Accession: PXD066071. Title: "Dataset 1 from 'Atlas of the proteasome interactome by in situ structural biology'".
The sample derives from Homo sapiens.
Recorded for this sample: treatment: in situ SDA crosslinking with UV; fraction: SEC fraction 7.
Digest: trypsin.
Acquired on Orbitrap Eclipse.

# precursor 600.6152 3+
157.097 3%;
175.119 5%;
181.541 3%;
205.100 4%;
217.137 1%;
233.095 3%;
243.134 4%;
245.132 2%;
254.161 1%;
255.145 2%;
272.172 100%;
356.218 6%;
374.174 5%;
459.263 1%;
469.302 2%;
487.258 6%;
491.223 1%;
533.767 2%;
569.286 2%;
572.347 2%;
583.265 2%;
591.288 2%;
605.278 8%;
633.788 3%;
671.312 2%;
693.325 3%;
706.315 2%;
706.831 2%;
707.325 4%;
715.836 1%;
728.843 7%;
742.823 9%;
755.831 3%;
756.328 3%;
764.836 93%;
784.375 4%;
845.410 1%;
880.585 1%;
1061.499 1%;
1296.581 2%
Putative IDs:
1. TMLELINQLDGFDPR with a calcium ion in place of two protons (+37.947 Da); the site is not settled | 0.40
Peak annotations:
175.119	y1
205.100	a2
233.095	b2
254.161	y2-H2O
255.145	y2-NH3
272.172	y2
591.288	y5
706.315	y6
784.375	y13 2+
1061.499	y9